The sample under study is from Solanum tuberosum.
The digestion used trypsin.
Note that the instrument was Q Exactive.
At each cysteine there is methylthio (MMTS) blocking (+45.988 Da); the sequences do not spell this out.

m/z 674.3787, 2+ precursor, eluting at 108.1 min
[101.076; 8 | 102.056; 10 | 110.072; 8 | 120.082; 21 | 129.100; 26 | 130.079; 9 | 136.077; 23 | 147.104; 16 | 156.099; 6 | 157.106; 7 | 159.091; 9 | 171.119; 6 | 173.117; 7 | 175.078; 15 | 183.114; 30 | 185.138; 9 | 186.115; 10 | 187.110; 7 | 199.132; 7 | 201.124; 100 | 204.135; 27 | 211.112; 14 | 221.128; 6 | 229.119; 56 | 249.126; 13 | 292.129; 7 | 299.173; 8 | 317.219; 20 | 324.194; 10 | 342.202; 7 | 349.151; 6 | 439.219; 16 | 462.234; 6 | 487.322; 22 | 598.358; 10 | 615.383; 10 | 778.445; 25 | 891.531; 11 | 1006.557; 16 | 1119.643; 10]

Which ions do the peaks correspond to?
y(2)+ +GK = 204.135, y(3)+ +L = 317.219, y(5)+ +GL = 487.322, y(6)+ +Q = 615.383, y(7)+ +Y = 778.445, y(8)+ +L = 891.531, y(9)+ +D = 1006.557, y(10)+ +L = 1119.643, b(2)+ +EV = 229.119, b(3)+ +L = 342.202, y(2)-NH3+ = 187.110, y(6)-NH3+ = 598.358, b(3)-H2O+ = 324.194, b(4)-H2O+ = 439.219, a(1)+ = 102.056, a(2)+ = 201.124, YQ internal = 292.129, QGL internal = 299.173, YQG internal = 349.151, LYQG internal = 462.234, imm. Y = 136.077

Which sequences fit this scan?
1. EVLDLYQGLLGK (0.99)

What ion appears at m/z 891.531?
m/z 891.531 is due to y(8)+, that is, the last 8 residues (LYQGLLGK), charge 1+.

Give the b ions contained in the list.
b2 and b3.

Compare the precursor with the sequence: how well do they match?
The expected m/z is 674.3796, making the error -1.3 ppm.